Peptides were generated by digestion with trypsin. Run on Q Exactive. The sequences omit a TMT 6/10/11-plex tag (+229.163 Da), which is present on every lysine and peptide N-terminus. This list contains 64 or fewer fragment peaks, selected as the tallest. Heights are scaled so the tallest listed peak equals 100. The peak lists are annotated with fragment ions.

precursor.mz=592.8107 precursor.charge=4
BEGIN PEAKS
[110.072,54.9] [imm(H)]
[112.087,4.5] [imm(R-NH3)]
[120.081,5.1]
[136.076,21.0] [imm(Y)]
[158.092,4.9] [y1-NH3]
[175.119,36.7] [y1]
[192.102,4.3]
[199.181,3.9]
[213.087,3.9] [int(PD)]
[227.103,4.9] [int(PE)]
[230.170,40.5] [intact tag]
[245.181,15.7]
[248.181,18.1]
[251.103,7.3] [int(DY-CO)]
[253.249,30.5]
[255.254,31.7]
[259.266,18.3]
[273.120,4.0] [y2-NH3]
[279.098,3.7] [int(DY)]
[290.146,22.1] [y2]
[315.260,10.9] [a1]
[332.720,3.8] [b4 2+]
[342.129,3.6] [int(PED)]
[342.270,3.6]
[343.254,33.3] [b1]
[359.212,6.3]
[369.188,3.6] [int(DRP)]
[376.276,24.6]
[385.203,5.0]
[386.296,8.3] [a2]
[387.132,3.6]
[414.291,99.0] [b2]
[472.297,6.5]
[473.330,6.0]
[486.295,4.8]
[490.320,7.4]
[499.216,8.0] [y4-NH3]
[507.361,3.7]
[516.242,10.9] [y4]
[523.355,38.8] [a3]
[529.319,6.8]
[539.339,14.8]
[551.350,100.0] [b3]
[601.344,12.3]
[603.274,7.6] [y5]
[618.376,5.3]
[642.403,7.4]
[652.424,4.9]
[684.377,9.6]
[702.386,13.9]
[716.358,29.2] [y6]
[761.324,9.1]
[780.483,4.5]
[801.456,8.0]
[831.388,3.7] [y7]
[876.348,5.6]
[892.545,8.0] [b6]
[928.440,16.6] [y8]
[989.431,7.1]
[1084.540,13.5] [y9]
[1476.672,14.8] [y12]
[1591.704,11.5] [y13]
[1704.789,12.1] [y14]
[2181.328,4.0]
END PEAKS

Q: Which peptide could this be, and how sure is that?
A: IAHLLDYNDRPDLSPEDR
Chance of being right: 99%

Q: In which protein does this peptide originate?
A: phosphoenolpyruvate carboxylase (KIW84_064879, A0A9D4WDV9, Pisum sativum), residues 170 to 187.